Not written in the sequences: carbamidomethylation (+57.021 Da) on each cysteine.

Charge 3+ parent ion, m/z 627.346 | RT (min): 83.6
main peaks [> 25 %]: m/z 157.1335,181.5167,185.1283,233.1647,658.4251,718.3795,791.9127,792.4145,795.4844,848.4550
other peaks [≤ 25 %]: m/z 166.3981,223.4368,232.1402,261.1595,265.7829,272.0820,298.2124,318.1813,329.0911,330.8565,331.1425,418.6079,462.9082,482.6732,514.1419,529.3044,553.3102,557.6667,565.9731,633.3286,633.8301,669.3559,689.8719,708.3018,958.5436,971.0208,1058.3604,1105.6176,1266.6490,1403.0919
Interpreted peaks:
232.1402	y2
658.4251	y6
795.4844	y7
958.5436	y8
1105.6176	y9
553.3102	y9^2+
633.3286	y10^2+
689.8719	y11^2+
718.3795	y12^2+
791.9127	y13^2+
848.4550	y14^2+
565.9731	y14^3+
185.1283	b2
298.2124	b3
157.1335	a2
233.1647	internal LF-CO
261.1595	internal LF
318.1813	internal LFG
331.1425	internal GLC
633.8301	y10^2+ 13C
792.4145	y13^2+ 13C
Proposed peptides: {"AILFGLCFYHSLLLGR": "firm"}
Calculated mass: 1879.0178 Da | Share of listed intensity explained: 73% | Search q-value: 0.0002 | Neutral mass: 1879.016 Da | Order taken from the database: A1-I2, S11-L14, G15-R16

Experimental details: Biological source: Chlamydomonas reinhardtii. Deciliated cilia cross-linked in situ with 1 mM DSSO, acetone precipitated, reduced, alkylated, digested with trypsin/LysC, C18 desalted, fractionated by Superdex 30 size exclusion chromatography; Orbitrap Eclipse LC-MS with FAIMS at several compensation voltages. Peptides were produced with trypsin as the protease. Data were collected on Orbitrap Eclipse.